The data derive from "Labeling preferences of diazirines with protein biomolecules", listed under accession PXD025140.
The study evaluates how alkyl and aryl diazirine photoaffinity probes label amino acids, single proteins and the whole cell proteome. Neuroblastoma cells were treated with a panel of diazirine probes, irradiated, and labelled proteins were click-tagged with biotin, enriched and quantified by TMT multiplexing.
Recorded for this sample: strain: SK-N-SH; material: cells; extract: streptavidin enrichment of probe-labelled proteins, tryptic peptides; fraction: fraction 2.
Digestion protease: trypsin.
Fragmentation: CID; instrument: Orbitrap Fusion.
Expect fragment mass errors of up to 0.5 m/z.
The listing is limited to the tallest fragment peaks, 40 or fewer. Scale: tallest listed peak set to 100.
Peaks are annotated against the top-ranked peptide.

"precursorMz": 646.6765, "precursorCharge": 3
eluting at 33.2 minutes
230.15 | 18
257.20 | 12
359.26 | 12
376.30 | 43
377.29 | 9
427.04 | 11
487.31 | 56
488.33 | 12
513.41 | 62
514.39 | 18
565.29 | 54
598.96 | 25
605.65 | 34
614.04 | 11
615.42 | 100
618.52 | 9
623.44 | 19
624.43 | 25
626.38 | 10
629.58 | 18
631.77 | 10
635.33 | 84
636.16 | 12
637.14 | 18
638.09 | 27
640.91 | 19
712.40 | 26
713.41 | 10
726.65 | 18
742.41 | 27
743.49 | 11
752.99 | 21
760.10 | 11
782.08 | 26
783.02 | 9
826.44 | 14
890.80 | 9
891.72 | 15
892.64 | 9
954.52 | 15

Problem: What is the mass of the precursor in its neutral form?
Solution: Subtract 1.00728 from the m/z and multiply the result by 3: 1937.008 Da.

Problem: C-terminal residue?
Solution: Lysine, symbol K.

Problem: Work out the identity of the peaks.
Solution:
ion	m/z
y1+	376.30
y2+	513.41
y2++	257.20
y4+	742.41
y8++	614.04
y10++	726.65
b1+	359.26
b2+	487.31
b4+	712.40
b5+	826.44
b6+	954.52
b8++	598.96
b11++	782.08
y3-H2O+	623.44
y3-NH3+	624.43
y1+ isotope	377.29
b2+ isotope	488.33
y2+ isotope	514.39
y4+ isotope	743.49

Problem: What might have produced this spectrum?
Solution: (+229.16)-EQPQNQNQTQHK(+229.16)
Conf.: 99%